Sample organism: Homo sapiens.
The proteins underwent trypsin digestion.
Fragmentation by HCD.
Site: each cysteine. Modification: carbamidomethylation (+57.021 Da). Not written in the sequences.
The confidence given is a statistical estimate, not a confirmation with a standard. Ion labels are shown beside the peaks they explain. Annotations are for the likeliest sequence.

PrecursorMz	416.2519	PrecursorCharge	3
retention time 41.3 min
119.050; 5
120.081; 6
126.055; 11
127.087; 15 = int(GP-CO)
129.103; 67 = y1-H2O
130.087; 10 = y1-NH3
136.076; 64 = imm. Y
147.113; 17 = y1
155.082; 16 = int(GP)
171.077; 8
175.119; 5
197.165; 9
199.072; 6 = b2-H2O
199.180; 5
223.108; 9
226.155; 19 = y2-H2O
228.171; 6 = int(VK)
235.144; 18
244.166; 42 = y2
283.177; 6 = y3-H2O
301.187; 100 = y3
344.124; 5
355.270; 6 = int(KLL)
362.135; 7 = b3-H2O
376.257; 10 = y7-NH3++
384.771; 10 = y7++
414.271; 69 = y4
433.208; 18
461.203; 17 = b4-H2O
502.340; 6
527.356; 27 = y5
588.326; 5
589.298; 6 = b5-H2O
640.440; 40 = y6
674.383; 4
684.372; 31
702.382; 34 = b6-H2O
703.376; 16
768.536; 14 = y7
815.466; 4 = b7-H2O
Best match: ESYVKLLIGPK
Confidence: 0.99
PTMs: none
Molecular formula: C59H99N13O16
Theoretical neutral mass: 1245.7333 Da
Mass error: +0.5 ppm
Bonds covered: 7 of 10
Source protein: GTPase Era, mitochondrial (ERAL1, O75616)
Species: Homo sapiens
Measured neutral mass: 1245.734 Da
Order not shown by the fragments: E1-V4